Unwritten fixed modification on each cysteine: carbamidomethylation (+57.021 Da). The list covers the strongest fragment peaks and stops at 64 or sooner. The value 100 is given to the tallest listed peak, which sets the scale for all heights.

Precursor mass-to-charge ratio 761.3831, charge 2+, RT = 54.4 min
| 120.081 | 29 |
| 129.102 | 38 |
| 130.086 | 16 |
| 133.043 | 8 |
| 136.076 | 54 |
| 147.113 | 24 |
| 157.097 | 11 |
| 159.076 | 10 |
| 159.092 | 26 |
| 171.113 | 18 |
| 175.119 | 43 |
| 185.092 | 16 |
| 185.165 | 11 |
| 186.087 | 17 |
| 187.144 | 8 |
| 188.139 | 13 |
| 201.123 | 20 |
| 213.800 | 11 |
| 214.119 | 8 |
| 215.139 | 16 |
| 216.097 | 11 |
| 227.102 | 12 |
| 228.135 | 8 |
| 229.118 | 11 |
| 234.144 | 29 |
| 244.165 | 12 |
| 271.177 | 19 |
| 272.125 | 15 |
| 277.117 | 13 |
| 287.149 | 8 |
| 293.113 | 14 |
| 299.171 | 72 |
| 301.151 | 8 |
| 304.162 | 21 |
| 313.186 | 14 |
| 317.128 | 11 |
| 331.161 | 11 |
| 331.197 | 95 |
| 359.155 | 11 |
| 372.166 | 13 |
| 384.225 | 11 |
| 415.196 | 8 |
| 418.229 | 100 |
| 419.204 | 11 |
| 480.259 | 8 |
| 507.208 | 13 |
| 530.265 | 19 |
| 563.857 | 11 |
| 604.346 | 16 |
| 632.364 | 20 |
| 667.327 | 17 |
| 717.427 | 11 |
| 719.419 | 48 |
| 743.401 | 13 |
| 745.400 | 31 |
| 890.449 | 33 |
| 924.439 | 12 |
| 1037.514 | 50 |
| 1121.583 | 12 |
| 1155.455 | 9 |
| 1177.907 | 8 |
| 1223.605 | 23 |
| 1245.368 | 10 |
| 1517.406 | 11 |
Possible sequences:
  LGQWFEETISPSK (confidence 0.99)
Modified residues: none
Formula: C70H104N16O22
Monoisotopic mass: 1520.7511 Da
Precursor error: +0.4 ppm
Protein match: E3 ubiquitin-protein ligase UBR4 (UBR4, Q5T4S7)
Taxon: Homo sapiens
Precursor neutral mass: 1520.752 Da
Order not fixed by the main ion series: L1-G2, T8-I9
Fragment ions: 147.113 (y1) | 234.144 (y2) | 331.197 (y3) | 418.229 (y4) | 632.364 (y6) | 890.449 (y8) | 1037.514 (y9) | 1223.605 (y10) | 171.113 (b2) | 299.171 (b3) | 129.102 (y1-H2O) | 130.086 (y1-NH3) | 313.186 (y3-H2O) | 667.327 (y11-H2O++) | 271.177 (a3) | 157.097 (int SP-CO) | 185.092 (int SP) | 186.087 (int GQ) | 187.144 (int TI-CO) | 201.123 (int IS) | 215.139 (int TI) | 272.125 (int SPS) | 277.117 (int FE) | 372.166 (int GQW) | 507.208 (int FEET) | 120.081 (imm. F) | 159.092 (imm. W)

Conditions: Sample organism: Homo sapiens. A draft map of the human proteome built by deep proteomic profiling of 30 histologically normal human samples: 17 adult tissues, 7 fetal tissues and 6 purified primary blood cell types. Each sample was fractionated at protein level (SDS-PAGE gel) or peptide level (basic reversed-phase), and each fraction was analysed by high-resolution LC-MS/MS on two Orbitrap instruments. The sample: clinical group: histologically normal; time: adult; material: monocytes; extract: basic reversed-phase peptide fractionation; method: basic reversed-phase fractionation, LTQ Orbitrap Elite; fraction: 21. The data were collected using HCD fragmentation.